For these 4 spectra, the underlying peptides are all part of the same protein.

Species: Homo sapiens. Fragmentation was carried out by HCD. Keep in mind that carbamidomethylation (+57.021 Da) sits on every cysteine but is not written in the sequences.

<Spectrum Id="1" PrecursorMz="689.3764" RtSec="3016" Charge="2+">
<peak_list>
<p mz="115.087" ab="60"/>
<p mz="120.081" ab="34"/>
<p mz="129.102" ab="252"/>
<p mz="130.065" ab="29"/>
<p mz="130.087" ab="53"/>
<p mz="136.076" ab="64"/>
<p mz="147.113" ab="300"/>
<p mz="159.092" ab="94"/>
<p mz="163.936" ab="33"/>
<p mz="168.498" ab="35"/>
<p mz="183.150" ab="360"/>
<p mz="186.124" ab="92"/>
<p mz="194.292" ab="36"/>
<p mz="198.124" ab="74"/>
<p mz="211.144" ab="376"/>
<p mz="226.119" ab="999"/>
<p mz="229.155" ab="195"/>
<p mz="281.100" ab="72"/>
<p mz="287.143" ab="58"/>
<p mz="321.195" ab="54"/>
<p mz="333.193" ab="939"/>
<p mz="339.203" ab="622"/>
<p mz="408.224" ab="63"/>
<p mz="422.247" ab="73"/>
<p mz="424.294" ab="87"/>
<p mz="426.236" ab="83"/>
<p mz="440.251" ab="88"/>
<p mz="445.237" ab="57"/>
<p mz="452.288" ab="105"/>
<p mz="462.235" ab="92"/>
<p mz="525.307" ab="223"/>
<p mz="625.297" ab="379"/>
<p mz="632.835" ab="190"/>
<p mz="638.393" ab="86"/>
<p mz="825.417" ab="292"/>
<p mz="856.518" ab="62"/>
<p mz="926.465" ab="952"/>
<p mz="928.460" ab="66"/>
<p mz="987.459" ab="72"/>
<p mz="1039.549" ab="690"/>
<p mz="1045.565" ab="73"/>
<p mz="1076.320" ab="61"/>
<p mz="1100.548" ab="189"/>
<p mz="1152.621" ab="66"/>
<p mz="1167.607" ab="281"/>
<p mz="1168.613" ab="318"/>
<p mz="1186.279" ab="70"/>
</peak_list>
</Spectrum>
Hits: {"IPQITSIYEWK": "99%"}
Assignments:
y1-H2O	129.10
y1-NH3	130.09
Imm-Y	136.08
y1	147.11
Imm-W	159.09
a2	183.15
int PQ-CO	198.12
b2	211.14
int PQ	226.12
b3-H2O	321.20
y2	333.19
b3	339.20
a4	424.29
int PQIT	440.25
b4	452.29
y3	462.24
y4	625.30
y10²⁺	632.84
y6	825.42
y7	926.47
y8	1039.55
b9	1045.57
y9	1167.61
y9 M+1	1168.61

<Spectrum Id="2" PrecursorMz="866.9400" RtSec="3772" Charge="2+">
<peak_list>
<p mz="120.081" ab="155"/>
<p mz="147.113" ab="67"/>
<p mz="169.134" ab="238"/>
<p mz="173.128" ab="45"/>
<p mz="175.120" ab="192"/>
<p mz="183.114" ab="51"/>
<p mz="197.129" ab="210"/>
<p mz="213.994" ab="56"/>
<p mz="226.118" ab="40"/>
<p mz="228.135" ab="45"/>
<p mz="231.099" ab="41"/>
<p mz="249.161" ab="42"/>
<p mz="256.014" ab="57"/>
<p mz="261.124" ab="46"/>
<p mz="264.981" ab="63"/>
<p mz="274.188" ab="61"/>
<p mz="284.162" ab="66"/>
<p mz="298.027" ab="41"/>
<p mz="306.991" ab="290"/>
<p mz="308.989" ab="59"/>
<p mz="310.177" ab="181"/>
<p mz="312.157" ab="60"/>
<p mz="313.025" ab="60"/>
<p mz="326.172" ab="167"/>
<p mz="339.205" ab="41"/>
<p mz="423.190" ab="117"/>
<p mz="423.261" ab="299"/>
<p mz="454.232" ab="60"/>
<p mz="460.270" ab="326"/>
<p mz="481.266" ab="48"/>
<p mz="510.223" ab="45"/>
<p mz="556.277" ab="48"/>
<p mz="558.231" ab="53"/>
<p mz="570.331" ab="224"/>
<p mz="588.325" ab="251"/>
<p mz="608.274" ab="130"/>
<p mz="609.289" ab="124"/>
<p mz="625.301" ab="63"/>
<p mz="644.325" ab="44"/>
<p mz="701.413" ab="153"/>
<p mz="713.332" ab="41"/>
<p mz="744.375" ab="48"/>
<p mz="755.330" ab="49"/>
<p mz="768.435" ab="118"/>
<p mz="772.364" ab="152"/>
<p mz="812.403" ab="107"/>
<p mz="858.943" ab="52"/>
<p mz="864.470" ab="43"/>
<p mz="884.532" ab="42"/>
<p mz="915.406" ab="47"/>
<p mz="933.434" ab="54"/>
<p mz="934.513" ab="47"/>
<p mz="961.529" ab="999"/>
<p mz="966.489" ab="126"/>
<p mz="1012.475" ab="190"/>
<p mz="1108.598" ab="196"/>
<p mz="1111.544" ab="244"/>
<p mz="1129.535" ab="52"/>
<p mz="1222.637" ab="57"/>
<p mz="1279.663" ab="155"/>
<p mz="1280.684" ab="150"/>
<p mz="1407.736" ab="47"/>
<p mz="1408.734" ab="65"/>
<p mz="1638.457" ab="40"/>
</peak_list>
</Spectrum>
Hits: {"PVEQGNFPYLQWVR": "90%"}
Assignments:
Imm-F	120.08
a2	169.13
y1	175.12
b2	197.13
int PY	261.12
y2	274.19
b3	326.17
b4	454.23
y3	460.27
y7²⁺	481.27
y4	588.33
b6-NH3	608.27
b6	625.30
y5	701.41
a7	744.38
b7	772.36
y6	864.47
y7	961.53
y8	1108.60
y9	1222.64
y10	1279.66
y11	1407.74
y11 M+1	1408.73

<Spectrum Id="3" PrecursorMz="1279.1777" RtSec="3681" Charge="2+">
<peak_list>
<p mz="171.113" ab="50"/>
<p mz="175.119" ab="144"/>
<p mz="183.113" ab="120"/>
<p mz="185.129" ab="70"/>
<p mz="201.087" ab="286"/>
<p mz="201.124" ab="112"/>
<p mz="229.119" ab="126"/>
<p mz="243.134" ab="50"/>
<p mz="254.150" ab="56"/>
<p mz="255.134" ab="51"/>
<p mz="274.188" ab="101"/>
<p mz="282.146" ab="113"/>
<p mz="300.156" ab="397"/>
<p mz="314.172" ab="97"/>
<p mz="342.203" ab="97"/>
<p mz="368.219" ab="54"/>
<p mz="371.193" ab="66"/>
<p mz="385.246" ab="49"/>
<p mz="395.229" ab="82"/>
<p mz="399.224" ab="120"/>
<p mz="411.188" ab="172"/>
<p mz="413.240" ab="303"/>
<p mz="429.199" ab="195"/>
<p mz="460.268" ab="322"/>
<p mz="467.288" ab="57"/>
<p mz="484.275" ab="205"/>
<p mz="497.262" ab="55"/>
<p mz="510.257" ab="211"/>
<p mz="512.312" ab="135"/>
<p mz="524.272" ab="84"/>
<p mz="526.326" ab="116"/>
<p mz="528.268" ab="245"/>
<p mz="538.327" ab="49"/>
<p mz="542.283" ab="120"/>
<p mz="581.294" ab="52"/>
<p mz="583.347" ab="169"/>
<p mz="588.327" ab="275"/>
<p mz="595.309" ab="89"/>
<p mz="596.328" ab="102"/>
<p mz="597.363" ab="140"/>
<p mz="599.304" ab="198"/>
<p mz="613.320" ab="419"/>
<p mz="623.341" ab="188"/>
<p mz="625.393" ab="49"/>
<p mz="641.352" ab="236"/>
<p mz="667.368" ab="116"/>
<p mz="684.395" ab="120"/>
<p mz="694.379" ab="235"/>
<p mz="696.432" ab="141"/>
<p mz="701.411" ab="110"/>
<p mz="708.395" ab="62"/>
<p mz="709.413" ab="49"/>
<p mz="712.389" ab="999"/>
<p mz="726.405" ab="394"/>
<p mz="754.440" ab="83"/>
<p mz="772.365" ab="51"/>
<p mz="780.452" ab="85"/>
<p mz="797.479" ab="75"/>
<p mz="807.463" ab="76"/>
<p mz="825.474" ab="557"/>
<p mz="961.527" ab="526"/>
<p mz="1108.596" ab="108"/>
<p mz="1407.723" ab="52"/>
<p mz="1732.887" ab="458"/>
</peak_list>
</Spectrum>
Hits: {"EVAEVIALPVEQGNFPYLQWVR": "99%"}
Assignments:
int VA	171.11
y1	175.12
int IA	185.13
int AE	201.09
a2	201.12
b2	229.12
y2	274.19
b3-H2O	282.15
b3	300.16
int EVI	342.20
int VAEV	399.22
b4-H2O	411.19
int AEVI	413.24
b4	429.20
y3	460.27
b5-H2O	510.26
b5	528.27
y4	588.33
b6-H2O	623.34
b6	641.35
a7	684.40
b7-H2O	694.38
y5	701.41
b7	712.39
a8	797.48
b8-H2O	807.46
b8	825.47
y7	961.53
y8	1108.60
y11	1407.72
y14	1732.89

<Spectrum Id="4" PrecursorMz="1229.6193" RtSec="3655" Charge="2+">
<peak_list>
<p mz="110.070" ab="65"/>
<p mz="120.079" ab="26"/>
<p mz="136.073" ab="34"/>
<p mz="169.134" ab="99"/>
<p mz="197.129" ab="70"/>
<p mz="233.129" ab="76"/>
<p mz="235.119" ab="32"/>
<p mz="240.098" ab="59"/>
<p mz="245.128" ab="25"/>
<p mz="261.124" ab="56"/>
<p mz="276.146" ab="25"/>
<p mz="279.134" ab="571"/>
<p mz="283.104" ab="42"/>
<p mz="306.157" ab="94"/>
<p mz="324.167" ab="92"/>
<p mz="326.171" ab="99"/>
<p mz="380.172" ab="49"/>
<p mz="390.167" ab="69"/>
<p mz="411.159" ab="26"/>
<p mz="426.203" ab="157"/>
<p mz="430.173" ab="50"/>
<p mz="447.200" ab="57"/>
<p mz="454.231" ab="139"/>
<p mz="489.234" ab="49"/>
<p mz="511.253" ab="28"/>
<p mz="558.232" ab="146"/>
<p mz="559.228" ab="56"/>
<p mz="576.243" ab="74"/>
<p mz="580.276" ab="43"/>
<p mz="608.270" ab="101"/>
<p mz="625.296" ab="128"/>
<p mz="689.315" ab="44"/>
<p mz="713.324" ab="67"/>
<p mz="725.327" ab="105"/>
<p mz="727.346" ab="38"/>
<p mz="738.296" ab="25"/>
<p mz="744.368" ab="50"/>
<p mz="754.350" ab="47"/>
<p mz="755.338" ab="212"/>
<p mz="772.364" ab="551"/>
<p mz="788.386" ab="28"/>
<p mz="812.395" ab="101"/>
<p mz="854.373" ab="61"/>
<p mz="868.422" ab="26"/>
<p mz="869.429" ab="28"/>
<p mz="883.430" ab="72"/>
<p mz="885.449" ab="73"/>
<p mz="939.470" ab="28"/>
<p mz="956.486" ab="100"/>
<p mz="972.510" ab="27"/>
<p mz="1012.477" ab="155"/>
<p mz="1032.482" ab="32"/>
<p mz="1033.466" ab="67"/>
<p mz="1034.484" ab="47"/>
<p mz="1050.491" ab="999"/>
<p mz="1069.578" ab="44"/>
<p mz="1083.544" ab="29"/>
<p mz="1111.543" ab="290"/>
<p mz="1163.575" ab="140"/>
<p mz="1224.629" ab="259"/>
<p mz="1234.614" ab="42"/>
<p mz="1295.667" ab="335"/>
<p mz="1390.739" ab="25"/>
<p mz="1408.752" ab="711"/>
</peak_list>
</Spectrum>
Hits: {"SVHPYEVAEVIALPVEQGNFPY": "99%"}
Assignments:
Imm-H	110.07
Imm-F	120.08
int PV-CO	169.13
int PV	197.13
int HP	235.12
int FP	245.13
y2-H2O	261.12
y2	279.13
b3-H2O	306.16
b3	324.17
int PVE	326.17
int PYE	390.17
y3	426.20
int QGNF	447.20
int PVEQ	454.23
int PYEV	489.23
int PVEQG	511.25
int PVEQGN	625.30
int PYEVAE	689.32
b6	713.32
y6	725.33
b7	812.40
y7	854.37
b8	883.43
b9	1012.48
y9-H2O	1032.48
y9-NH3	1033.47
y9	1050.49
a10	1083.54
b10	1111.54
y10	1163.58
b11	1224.63
y11	1234.61
b12	1295.67
b13-H2O	1390.74
b13	1408.75

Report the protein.
Protein CutA (CUTA, O60888).

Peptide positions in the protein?
IPQITSIYEWK (100-110), SVHPYEVAEVIALPVEQGNFPY (139-160), EVAEVIALPVEQGNFPYLQWVR (144-165), PVEQGNFPYLQWVR (152-165).

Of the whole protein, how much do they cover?
Coverage: 38 of 179 residues, 21%.